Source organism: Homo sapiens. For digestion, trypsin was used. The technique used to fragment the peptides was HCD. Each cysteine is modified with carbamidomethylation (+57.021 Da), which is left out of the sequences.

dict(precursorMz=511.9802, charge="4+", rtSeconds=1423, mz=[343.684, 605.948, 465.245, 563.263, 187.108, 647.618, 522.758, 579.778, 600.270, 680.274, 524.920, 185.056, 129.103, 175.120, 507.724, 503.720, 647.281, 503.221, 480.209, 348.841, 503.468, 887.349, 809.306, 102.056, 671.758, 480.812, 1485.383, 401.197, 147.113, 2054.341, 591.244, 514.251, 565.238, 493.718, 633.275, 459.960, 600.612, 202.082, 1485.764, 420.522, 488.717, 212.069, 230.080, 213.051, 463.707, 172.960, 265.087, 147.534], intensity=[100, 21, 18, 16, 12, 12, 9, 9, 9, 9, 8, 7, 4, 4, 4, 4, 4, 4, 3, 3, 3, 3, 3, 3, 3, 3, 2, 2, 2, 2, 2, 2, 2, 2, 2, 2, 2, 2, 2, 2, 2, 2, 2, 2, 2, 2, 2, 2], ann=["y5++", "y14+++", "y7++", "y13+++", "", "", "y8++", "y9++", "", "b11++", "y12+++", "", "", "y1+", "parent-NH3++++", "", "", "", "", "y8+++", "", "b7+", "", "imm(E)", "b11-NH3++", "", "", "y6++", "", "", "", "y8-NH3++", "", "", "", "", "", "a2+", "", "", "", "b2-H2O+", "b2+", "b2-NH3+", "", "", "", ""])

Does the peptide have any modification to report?
The answer is no.

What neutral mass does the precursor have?
The calculation (m/z − 1.00728) × 4 returns 2043.892 Da.

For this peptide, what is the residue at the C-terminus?
The residue is arginine (R).

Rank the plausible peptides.
DNQDREENDKDPERER, near certain, 99%